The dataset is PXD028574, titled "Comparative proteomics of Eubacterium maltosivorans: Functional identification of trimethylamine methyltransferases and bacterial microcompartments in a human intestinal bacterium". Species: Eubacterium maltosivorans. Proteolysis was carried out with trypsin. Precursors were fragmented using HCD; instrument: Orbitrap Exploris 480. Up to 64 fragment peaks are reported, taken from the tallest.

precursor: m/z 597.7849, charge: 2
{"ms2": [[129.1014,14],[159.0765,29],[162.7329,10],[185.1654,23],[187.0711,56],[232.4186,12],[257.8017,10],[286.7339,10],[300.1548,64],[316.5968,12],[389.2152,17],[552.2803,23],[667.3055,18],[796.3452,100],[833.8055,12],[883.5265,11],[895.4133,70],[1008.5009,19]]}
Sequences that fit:
- DALVEDYNQK (high)
PTMs: none | Chemical formula: C51H79N13O20 | Theoretical neutral mass: 1193.5564 Da | Error: -1.0 ppm | Intensity explained: 81% | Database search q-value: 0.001 | Protein match: Glutamate decarboxylase (CPZ25_017700, A0A4P9CDW7) | Protein positions: 227-236 | Organism: Eubacterium maltosivorans | Neutral mass: 1193.555 Da | Specificity: one end was not made by the enzyme
Annotation: y1-H2O 129.10, a2 159.08, b2 187.07, b3 300.15, y3 389.22, y4 552.28, y5 667.31, y6 796.35, y7 895.41, y8 1008.50